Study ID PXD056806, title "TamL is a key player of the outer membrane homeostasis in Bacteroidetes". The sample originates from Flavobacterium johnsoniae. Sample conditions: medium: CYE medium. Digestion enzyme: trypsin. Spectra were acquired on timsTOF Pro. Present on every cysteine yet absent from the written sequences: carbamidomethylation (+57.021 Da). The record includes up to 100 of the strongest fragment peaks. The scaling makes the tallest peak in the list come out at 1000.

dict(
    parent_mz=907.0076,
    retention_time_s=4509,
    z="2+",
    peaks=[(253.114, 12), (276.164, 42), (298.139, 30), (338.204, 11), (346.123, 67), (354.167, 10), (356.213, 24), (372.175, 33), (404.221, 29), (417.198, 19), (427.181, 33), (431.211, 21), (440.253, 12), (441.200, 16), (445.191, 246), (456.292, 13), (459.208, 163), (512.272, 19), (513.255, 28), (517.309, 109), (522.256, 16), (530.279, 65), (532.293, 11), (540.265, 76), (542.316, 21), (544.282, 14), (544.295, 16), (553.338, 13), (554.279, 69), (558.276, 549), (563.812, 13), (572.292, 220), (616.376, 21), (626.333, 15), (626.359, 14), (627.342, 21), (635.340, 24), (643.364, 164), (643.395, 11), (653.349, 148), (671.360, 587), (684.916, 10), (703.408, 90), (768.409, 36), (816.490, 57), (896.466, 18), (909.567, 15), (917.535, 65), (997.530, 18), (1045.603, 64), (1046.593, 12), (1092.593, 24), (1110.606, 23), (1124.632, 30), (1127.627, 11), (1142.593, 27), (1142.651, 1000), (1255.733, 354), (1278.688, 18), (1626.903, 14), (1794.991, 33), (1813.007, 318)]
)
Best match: VSEEILPQTLSVLQTR - 99%
Mods: none | Monoisotopic mass: 1811.9993 Da | Mass error: +0.8 ppm | Bond coverage: 12 of 15 | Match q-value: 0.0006 | Protein: Glycine dehydrogenase (decarboxylating) (gcvP, A5FMT0) | Location: 171-186 | Organism: Flavobacterium johnsoniae | Measured neutral mass: 1812.001 Da
Fragment assignments:
y2 276.16
b3-H2O 298.14
int SEE 346.12
int EEI-H2O 354.17
int EEI 372.18
y3 404.22
a4 417.20
b4-H2O 427.18
b4 445.19
int SEEI 459.21
y4 517.31
a5 530.28
b5-H2O 540.27
b5 558.28
y5 616.38
a6 643.36
b6-H2O 653.35
b6 671.36
y12++ 684.92
y6 703.41
b7 768.41
y7 816.49
b8 896.47
y8 917.54
b9 997.53
y9 1045.60
b10-H2O 1092.59
b10 1110.61
y10-H2O 1124.63
y10 1142.65
y11 1255.73
b12-H2O 1278.69
y14 1626.90
prec 1813.01